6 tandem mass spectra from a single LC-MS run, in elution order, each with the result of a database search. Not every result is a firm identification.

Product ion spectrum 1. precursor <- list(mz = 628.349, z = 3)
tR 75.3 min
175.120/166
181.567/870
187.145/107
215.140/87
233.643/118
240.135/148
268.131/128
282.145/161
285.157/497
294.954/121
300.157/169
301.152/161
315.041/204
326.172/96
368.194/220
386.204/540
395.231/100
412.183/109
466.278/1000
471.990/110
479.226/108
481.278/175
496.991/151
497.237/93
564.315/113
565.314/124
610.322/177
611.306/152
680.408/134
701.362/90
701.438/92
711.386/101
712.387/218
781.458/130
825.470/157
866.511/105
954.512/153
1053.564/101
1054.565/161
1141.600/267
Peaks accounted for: 175.12 y1 +R | 466.28 y4 +PPP | 233.64 y4++ | 680.41 y6 +TL | 781.46 y7 +T | 825.47 y15-NH3++
Proposed peptide: DTFSK(+42.01)ISAPLTTLPPPR
Chance of being right: 0.60
Also possible: anything else, 0.40

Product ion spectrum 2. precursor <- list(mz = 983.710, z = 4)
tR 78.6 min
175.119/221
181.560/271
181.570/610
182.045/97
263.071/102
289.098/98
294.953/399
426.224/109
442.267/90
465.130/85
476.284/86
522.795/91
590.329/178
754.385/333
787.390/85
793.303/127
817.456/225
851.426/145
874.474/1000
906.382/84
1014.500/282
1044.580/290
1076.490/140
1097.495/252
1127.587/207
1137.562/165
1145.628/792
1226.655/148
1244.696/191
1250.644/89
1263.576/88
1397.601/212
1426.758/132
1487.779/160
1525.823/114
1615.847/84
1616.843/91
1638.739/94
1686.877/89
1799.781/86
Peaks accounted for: 175.12 y1 +R | 1097.50 y8 | 1397.60 y11 +DNA | 1638.74 y14 +GAI | 754.39 b7 | 426.22 b8++ +P | 1014.50 b9 +Y | 1127.59 b10 +L | 1226.66 b11 +V | 289.10 internal C(+57.02)GA
Proposed peptide: RPASNIDPYLVTGIM(+15.99)C(+57.02)ETVC(+57.02)GAIDNADMTK(+42.01)EFER
Chance of being right: 0.90
Calculated monoisotopic mass: 3930.7896 Da

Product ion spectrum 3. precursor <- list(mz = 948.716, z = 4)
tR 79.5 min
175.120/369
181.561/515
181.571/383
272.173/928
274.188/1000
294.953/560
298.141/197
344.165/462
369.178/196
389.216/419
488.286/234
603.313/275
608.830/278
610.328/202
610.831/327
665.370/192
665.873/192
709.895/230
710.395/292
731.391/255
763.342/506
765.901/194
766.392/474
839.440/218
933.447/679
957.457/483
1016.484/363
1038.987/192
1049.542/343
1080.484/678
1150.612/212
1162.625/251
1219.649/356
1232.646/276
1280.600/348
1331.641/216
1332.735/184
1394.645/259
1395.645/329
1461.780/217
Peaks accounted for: 175.12 y1 +R | 274.19 y2 +V | 389.22 y3 +D | 488.29 y4 +V | 603.31 y5 +D | 763.34 y6 +C(+57.02) | 933.45 y7 +K(+42.01) | 1080.48 y8 +M(+15.99) | 1280.60 y10 +SI | 1394.65 y11 +N | 298.14 b3 +APE | 369.18 b4 +A | 766.39 b7 +LFH | 1049.54 b10 +PSV | 1162.63 b11 +L | 1219.65 b12 +G | 610.33 b12++ | 1332.74 b13 +L | 1461.78 b14 +E | 731.39 b14++ | 1016.48 y8-CH4SO | 765.90 b15-H2O++ | 1395.65 y11 13C
Proposed peptide: APEALFHPSVLGLESAGIDQTTYNSIM(+15.99)K(+42.01)C(+57.02)DVDVR
Chance of being right: 0.99
Calculated monoisotopic mass: 3790.8182 Da

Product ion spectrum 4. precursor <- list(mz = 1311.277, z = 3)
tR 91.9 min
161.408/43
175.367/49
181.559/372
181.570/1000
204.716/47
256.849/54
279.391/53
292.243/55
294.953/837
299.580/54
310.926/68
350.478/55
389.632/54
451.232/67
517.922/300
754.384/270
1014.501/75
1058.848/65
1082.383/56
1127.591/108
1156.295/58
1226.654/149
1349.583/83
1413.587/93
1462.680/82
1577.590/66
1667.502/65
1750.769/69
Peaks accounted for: 451.23 y3 +FER | 1413.59 y11 | 754.38 b7 | 1014.50 b9 +PY | 1127.59 b10 +L | 1226.65 b11 +V | 1462.68 y12-CH4SO | 1750.77 y15-CH4SO
Proposed peptide: RPASNIDPYLVTGIMC(+57.02)ETVC(+57.02)GAIDNADM(+15.99)TK(+42.01)EFER
Chance of being right: 0.50
Also possible: RPASNIDPYLVTGIM(+15.99)C(+57.02)ETVC(+57.02)GAIDNADMTK(+42.01)EFER, 0.10; anything else, 0.40
Same sequence; the site is what is uncertain.

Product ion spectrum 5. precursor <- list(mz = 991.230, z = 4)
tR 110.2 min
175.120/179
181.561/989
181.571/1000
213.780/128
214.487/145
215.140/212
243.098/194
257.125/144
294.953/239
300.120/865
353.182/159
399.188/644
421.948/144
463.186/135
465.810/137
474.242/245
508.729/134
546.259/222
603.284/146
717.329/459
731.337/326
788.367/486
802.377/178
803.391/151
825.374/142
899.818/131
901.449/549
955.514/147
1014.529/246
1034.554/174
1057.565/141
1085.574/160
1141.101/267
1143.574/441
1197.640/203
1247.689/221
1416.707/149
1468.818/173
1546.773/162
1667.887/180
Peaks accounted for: 175.12 y1 +R | 474.24 y4 +QGN | 603.28 y5 +E | 717.33 y6 +N | 788.37 y7 +A | 901.45 y8 +I | 1014.53 y9 +I | 1143.57 y10 +E | 1416.71 y13 +SSV | 243.10 b2 +(+42.01)-AE | 300.12 b3 +G | 399.19 b4 +V | 546.26 b5 +F | 731.34 b7 +QG | 802.38 b8 +A | 1085.57 b11 +IGI | 1057.57 a11 | 257.13 internal QGA
Proposed peptide: (+42.01)-AEGVFQGAIGIDLGTTYSC(+57.02)VATYESSVEIIANEQGNR
Chance of being right: 0.90
Calculated monoisotopic mass: 3960.8687 Da

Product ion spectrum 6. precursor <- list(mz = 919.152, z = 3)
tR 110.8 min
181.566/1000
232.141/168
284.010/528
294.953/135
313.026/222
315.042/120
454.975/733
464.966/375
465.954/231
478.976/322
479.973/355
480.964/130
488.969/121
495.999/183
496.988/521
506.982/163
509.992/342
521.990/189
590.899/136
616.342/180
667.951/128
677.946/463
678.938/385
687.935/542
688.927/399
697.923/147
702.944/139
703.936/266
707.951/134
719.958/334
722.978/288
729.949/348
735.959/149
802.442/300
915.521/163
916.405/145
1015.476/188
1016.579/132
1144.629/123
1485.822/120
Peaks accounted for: 232.14 y2 +GR | 616.34 y6 | 802.44 y8 +SV | 915.52 y9 +L | 1016.58 y10 +T | 1144.63 y11 +Q | 1485.82 y14 +GNK(+42.01) | 916.41 b8 | 1015.48 b9 +V
Proposed peptide: APEQFDEVVAAIGNK(+42.01)QTLSVGIVDGR
Chance of being right: 0.90
Calculated monoisotopic mass: 2754.4188 Da

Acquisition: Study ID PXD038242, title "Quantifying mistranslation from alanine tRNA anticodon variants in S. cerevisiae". The analysed material came from Saccharomyces cerevisiae. Sample conditions: material: cells; medium: medium lacking leucine and uracil. The digest was prepared with trypsin. Instrument: Orbitrap Eclipse, HCD.